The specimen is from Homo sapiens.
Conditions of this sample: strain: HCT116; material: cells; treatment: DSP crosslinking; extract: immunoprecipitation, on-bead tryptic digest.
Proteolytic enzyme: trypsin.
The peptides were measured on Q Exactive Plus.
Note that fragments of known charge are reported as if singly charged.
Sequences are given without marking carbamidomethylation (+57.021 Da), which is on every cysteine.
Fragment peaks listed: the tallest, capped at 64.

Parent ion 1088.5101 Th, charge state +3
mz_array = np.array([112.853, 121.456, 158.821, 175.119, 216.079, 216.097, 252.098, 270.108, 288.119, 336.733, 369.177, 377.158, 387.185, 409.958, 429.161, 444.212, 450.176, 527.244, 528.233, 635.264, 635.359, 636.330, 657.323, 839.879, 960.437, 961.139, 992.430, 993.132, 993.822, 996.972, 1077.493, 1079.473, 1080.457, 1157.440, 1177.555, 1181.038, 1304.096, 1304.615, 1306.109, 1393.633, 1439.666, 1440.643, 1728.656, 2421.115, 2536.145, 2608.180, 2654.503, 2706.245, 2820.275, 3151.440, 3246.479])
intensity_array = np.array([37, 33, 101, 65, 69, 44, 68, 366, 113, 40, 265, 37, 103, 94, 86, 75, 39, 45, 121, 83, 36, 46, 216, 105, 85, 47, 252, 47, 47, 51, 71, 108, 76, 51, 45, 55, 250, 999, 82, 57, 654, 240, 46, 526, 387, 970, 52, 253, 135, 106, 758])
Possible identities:
- [Acetyl]-ASSVGNVADSTGLAELAHREYQAGDFEAAER - very likely, 90%
Mods: acetylation on the N-terminus
Elemental formula: C137H211N41O52
Monoisotopic mass: 3262.5127 Da
Mass error: -1.3 ppm
Bond coverage: 9 of 30
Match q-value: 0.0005
Taxon: Homo sapiens
Order not shown by the fragments: A1-S3, S10-A17, H18-E30
Fragment assignments:
mz,ion
175.119,y1
270.108,b3-H2O
288.119,b3
369.177,b4-H2O
387.185,b4
444.212,b5
657.323,b7
839.879,y14++
1077.493,b21-NH3++
1304.096,y24++
2421.115,y22
2536.145,y23
2706.245,y25
2820.275,y26